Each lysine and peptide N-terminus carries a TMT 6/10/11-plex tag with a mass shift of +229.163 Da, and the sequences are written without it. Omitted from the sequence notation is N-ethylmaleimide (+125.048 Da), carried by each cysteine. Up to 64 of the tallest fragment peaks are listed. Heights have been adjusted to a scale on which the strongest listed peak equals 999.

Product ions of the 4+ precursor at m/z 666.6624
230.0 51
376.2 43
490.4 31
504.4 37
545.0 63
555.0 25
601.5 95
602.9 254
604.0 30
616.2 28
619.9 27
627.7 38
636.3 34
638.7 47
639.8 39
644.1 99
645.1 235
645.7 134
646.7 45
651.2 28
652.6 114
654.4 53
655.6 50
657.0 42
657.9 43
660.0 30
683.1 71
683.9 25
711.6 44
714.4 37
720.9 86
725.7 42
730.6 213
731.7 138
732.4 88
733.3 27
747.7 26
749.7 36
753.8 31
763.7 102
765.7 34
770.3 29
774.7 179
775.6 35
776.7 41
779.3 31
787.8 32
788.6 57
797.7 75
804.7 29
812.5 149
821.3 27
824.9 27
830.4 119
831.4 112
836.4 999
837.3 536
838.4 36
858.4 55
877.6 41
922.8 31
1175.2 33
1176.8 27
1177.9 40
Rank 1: LFLEKDEEIKNLQK [99%]
Mods: only the fixed ones; Theoretical neutral mass: 2662.6081 Da; Mass error: +4.7 ppm; Matched intensity: 26%; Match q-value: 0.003; Source protein: Thyroid hormone receptor interactor 11 (Trip11, B2RY51); Protein's organism: Mus musculus
Peak assignments: 376.2 (y(1)), 504.4 (y(2)), 601.5 (y(6)(2+)), 730.6 (y(8)(2+)), 774.7 (y(13)(3+)), 490.4 (b(2)), 732.4 (b(4)), 602.9 (b(6)(2+)), 720.9 (b(12)(3+)), 763.7 (b(13)(3+)), 645.1 (y(10)(3+) or b(10)(3+)), 733.3 (b(4) iso1)

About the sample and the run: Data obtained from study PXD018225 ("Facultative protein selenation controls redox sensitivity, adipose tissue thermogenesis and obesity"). This one is from Mus musculus. Proteolysis: trypsin. MS instrument: LTQ Orbitrap Velos | fragmentation: CID. Fragment tolerance: 0.5 m/z.